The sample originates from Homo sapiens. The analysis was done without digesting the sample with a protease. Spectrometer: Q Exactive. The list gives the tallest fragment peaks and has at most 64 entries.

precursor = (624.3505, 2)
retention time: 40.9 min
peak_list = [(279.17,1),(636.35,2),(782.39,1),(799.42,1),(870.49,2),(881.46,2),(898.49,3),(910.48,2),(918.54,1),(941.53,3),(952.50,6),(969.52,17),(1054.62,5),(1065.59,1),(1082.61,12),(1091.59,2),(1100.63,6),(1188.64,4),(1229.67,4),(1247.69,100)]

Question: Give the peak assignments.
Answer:
y(2)+ +IF: 279.17
y(9)+: 1091.59
b(5)+: 636.35
b(6)+ +Y: 799.42
b(7)+ +V: 898.49
b(8)+ +A: 969.52
b(9)+ +I: 1082.61
b(6)-NH3+: 782.39
b(7)-NH3+: 881.46
b(8)-NH3+: 952.50
a(7)+: 870.49
a(8)+: 941.53
a(9)+: 1054.62
parent+: 1247.69

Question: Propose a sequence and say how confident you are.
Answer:
1. RPRPEYVAIF, probability 0.99

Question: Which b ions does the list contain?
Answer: b5, b6, b7, b8 and b9.